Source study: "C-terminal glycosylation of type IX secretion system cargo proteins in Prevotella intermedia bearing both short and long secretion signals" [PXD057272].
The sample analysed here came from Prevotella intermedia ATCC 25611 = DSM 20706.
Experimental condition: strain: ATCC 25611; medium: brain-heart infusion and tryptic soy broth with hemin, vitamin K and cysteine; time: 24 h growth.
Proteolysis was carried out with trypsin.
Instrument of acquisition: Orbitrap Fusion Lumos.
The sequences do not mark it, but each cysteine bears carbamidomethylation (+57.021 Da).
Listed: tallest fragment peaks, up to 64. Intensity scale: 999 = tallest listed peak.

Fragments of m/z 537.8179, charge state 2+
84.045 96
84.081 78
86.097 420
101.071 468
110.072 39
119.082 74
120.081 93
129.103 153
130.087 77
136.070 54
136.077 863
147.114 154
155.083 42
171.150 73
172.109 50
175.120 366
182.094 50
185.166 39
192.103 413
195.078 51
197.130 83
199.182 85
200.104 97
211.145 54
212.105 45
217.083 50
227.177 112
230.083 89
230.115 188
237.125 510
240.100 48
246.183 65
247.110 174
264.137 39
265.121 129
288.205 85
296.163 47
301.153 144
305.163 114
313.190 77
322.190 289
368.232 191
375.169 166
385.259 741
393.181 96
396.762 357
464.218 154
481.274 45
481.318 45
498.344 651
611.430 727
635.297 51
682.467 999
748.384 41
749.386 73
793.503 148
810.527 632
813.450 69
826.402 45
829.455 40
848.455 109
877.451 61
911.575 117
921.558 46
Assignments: y_1 +R = 175.120 | y_2 +L = 288.205 | y_3 +P = 385.259 | y_4 +L = 498.344 | y_5 +I = 611.430 | y_6 +A = 682.467 | y_7 +Q = 810.527 | y_8 +T = 911.575 | b_2 +YT = 265.121 | b_3 +Q = 393.181 | b_4 +A = 464.218 | y_3-NH3 = 368.232 | y_4-NH3 = 481.318 | y_7-NH3 = 793.503 | b_2-H2O = 247.110 | b_3-H2O = 375.169 | a_2 = 237.125 | internal-QA-CO = 172.109 | internal-IL-CO = 199.182 | internal-QA = 200.104 | internal-LP = 211.145 | internal-TQ-H2O = 212.105 | internal-IL = 227.177 | internal-TQ = 230.115 | internal-TQA = 301.153 | internal-QAI = 313.190 | Imm-Q-NH3 = 84.045 | Imm-L/I = 86.097 | Imm-Q = 101.071 | Imm-Y = 136.077
First choice: YTQAILPLR
Confidence: firm, 99%
Monoisotopic mass: 1073.6233 Da; Precursor error: -1.9 ppm; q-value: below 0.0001; Protein match: DNA gyrase subunit B (gyrB, A0A1P8JI35); Taxon: Prevotella intermedia; Residues whose order the peaks leave open: none